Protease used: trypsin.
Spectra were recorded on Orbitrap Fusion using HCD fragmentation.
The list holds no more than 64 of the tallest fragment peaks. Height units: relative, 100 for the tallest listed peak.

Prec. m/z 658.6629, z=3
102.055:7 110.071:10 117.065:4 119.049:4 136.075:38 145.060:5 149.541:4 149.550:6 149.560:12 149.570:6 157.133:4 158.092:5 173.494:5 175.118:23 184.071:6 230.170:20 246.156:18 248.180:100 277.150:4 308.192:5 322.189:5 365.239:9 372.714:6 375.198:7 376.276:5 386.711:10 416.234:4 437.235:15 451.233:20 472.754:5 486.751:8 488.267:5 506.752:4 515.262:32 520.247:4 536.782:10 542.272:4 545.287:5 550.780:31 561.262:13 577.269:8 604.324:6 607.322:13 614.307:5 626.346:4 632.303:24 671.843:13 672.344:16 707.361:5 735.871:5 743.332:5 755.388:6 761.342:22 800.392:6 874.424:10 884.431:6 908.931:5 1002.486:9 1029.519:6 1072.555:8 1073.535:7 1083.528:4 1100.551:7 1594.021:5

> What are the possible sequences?
(+229.16)-RQEEEAGALEAGEEAR
Reliability: secure

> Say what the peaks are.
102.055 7 Imm-E
110.071 10 unassigned
117.065 4 unassigned
119.049 4 unassigned
136.075 38 unassigned
145.060 5 unassigned
149.541 4 unassigned
149.550 6 unassigned
149.560 12 unassigned
149.570 6 unassigned
157.133 4 unassigned
158.092 5 y1-NH3+
173.494 5 unassigned
175.118 23 y1+
184.071 6 unassigned
230.170 20 intact tag
246.156 18 y2+
248.180 100 unassigned
277.150 4 unassigned
308.192 5 unassigned
322.189 5 b3++
365.239 9 unassigned
372.714 6 unassigned
375.198 7 y3+
376.276 5 unassigned
386.711 10 b4++
416.234 4 unassigned
437.235 15 unassigned
451.233 20 b5++
472.754 5 unassigned
486.751 8 b6++
488.267 5 unassigned
506.752 4 b7-NH3++
515.262 32 b7++
520.247 4 unassigned
536.782 10 unassigned
542.272 4 b8-NH3++
545.287 5 unassigned
550.780 31 b8++
561.262 13 y5+
577.269 8 unassigned
604.324 6 unassigned
607.322 13 b9++
614.307 5 unassigned
626.346 4 b3-NH3+
632.303 24 y6+
671.843 13 b10++
672.344 16 b10++ isotope
707.361 5 b11++
735.871 5 b12++
743.332 5 y7-H2O+
755.388 6 b4-NH3+
761.342 22 y7+
800.392 6 b13++
874.424 10 y8+
884.431 6 b5-NH3+
908.931 5 unassigned
1002.486 9 y10+
1029.519 6 b7+
1072.555 8 a8+
1073.535 7 unassigned
1083.528 4 b8-NH3+
1100.551 7 b8+
1594.021 5 unassigned